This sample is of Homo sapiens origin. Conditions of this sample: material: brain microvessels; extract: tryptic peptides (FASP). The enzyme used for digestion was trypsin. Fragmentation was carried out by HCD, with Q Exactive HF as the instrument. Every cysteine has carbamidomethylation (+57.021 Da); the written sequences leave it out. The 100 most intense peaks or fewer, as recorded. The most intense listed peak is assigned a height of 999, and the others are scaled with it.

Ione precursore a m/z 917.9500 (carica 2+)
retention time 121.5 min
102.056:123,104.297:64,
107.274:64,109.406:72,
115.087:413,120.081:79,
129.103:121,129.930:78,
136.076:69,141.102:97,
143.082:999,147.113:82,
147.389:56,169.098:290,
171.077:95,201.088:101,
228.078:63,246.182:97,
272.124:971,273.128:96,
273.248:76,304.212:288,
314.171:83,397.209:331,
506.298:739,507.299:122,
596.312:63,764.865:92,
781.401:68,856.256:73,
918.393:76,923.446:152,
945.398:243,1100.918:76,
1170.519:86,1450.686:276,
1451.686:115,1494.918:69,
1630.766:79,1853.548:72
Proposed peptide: AAELPALDMGGTSDPYVK (0.90)
Modifications: none | Elemental formula: C80H127N19O28S | Bonds covered: 8 of 17 | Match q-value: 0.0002 | Neutral mass: 1833.885 Da | Termini: one end was not made by the enzyme | Stretches of unproven order: P5-D8, G10-D14, P15-Y16
Assigned peaks:
  147.113 y1
  246.182 y2
  506.298 y4
  923.446 y9
  1450.686 y14
  143.082 b2
  272.124 b3
  781.401 b8
  129.103 y1-18
  115.087 a2
  141.102 PA-28 internal
  169.098 PA internal
  201.088 AE internal
  314.171 AEL internal
  397.209 PALD internal
  102.056 imm E
  136.076 imm Y
  273.128 b3 M+1
  507.299 y4 M+1
  1451.686 y14 M+1